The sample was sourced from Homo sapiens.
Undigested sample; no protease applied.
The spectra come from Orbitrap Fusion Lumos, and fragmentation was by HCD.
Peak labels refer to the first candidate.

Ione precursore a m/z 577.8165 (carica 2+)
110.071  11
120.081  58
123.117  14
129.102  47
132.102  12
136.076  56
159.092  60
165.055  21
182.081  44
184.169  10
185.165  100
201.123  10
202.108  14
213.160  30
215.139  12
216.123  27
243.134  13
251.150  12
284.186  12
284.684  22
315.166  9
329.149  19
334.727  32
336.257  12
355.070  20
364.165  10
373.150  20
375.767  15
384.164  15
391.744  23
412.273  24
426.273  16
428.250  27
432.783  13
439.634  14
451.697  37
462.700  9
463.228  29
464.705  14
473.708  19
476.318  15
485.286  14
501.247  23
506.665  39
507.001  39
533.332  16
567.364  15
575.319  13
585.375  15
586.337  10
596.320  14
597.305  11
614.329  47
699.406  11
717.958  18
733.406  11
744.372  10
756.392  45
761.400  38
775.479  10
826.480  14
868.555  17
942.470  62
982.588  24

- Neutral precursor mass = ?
  Taking the proton mass 1.00728 off the m/z and then multiplying by 2 gives 1153.618 Da.

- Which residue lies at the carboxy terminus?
  Y = tyrosine.

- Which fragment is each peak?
  imm. F 120.081 | imm. Y 136.076 | imm. W 159.092 | y1 182.081 | a2 185.165 | b2 213.160 | internal GEK 315.166 | y2 329.149 | internal WGE 373.150 | internal GEKI 428.250 | y7-17(2+) 463.228 | internal WGEK 501.247 | y6 756.392 | b7 826.480 | y7 942.470

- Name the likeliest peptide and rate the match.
  #1 VLWGEKIFY	98%

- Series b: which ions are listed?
  b2 and b7.

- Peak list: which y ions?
  y1, y2, y6 and y7.

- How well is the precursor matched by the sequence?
  The error is +1.1 ppm, given a calculated m/z of 577.8159.

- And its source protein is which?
  Lysine-specific demethylase 7A (KDM7A, Q6ZMT4), residues 294 to 302.